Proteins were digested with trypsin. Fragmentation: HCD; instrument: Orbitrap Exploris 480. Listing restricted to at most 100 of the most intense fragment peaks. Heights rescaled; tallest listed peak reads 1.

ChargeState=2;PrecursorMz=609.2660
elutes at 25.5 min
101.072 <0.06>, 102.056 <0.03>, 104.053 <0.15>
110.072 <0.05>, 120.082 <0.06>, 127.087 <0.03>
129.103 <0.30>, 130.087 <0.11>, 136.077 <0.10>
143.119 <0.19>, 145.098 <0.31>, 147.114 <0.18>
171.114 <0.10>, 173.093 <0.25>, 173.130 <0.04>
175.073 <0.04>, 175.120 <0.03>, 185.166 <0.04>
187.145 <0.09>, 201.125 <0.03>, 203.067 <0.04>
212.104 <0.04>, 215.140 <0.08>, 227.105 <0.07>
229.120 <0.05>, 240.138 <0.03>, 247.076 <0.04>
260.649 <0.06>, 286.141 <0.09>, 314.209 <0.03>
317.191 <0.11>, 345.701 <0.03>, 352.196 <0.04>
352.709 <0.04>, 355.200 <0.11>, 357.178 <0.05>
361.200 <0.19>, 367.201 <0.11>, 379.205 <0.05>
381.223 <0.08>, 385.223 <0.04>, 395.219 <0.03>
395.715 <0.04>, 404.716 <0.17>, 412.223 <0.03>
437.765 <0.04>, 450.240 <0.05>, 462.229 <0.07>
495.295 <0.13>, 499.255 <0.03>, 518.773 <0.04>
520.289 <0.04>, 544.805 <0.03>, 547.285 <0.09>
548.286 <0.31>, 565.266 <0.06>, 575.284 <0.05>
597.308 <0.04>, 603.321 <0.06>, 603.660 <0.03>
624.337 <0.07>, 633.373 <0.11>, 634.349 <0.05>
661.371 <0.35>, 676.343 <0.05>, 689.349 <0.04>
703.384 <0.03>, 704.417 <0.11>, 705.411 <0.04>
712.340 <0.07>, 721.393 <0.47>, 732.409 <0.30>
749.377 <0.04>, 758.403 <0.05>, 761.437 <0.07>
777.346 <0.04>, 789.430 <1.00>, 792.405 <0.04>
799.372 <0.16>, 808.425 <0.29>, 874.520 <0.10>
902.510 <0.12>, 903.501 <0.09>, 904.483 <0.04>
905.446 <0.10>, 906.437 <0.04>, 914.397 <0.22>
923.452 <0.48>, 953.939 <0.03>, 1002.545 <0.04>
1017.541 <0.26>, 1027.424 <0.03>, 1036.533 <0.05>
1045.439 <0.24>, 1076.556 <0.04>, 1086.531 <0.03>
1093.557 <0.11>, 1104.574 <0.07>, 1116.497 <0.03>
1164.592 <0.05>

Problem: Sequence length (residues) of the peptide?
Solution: Peptide length = 11 residues.

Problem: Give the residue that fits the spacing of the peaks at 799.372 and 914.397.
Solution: Between the peaks lies a gap of 115.025, matching aspartate (D), for which the residue mass is 115.027.

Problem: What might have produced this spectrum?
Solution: TAMDSFDATMK
Match probability: 99%

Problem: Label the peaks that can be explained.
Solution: 104.053: M immonium; 120.082: F immonium; 129.103: y1-H2O; 130.087: y1-NH3; 145.098: a2; 147.114: y1; 173.093: b2; 379.205: y3; 450.240: y4; 565.266: y5; 712.340: y6; 799.372: y7; 914.397: y8; 1027.424: y9-H2O; 1045.439: y9
Apparently also in the isolation window: IRDYLAGLDSPEKGYK [z=3] - 367.201: y3; 385.223: b3; 495.295: y4; 548.286: b4; 624.337: y5; 661.371: b5; 721.393: y6; 732.409: b6; 789.430: b7; 808.425: y7; 902.510: b8; 923.452: y8; 1017.541: b9; 1036.533: y9; 1093.557: y10; 1104.574: b10; 1164.592: y11